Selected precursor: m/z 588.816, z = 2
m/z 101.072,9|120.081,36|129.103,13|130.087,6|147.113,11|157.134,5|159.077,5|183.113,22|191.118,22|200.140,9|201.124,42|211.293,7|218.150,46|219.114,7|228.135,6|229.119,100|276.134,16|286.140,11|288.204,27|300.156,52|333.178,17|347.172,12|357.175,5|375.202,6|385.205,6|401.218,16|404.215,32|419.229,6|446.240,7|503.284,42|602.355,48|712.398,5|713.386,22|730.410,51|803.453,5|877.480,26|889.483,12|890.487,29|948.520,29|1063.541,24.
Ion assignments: {"147.113": "y1 +K", "218.150": "y2 +A", "333.178": "y3 +D", "404.215": "y4 +A", "503.284": "y5 +V", "602.355": "y6 +V", "730.410": "y7 +Q", "877.480": "y8 +F", "948.520": "y9 +A", "1063.541": "y10 +D", "229.119": "b2 +LD", "300.156": "b3 +A", "129.103": "y1-H2O", "130.087": "y1-NH3", "200.140": "y2-H2O", "712.398": "y7-H2O", "713.386": "y7-NH3", "201.124": "a2", "191.118": "AF-CO internal", "219.114": "AF internal", "228.135": "QV internal", "276.134": "FQ internal", "286.140": "VAD internal", "347.172": "AFQ internal", "357.175": "VADA internal", "375.202": "FQV internal", "446.240": "AFQV internal", "101.072": "Q immonium", "120.081": "F immonium"}
Best match: LDAFQVVADAK
Probability correct: 0.99
Elemental formula: C53H85N13O17
Cleavages seen: 10 of 10
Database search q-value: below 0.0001
Protein match: 3D-(3,5/4)-trihydroxycyclohexane-1,2-dione hydrolase (iolD, P42415)
Protein positions: 338-348
Species: Bacillus subtilis
Neutral mass: 1175.617 Da
Order taken from the database: none

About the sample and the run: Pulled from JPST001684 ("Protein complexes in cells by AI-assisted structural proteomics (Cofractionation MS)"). Origin (species): Bacillus subtilis subsp. subtilis str. 168. Sample conditions: strain: 168. The protease here was trypsin. Note that the instrument was Q Exactive.